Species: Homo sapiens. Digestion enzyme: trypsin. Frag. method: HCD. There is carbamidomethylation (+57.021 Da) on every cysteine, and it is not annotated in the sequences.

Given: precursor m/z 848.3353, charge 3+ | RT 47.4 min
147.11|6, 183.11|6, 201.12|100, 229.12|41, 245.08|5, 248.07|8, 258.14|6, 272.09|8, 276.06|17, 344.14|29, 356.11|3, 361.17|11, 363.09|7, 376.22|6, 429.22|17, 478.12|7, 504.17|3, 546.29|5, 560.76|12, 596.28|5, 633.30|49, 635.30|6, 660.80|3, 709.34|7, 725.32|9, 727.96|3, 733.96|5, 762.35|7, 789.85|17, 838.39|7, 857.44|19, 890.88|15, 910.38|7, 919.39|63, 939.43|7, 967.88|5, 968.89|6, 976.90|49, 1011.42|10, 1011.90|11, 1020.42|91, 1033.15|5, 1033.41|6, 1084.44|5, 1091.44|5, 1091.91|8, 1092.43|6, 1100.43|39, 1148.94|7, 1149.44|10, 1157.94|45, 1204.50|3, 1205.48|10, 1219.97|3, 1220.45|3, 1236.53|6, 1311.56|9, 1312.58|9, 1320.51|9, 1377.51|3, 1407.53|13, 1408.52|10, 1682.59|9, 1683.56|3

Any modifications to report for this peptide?
No reportable modification.

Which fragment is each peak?
y1	147.11
y3	376.22
y5	633.30
y6	762.35
y9^2	596.28
y10^2	660.80
y11^2	725.32
y12^2	789.85
y14^2	890.88
y15^2	919.39
y16^2	976.90
y17^2	1020.42
y18^2	1100.43
y18^3	733.96
y19^2	1157.94
b2	229.12
b3	344.14
b4	504.17
y2-17	258.14
y15-18^2	910.38
y17-18^2	1011.42
y17-17^2	1011.90
y18-17^2	1091.91
y19-18^2	1148.94
y19-17^2	1149.44
y20-18^2	1205.48
a2	201.12
int(DE)	245.08
int(CS)	248.07
int(DC)	276.06
int(DCS)	363.09
int(DCSD)	478.12

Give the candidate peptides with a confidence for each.
#1 DLDCSDGSDEEECRIEPCTQK: 99%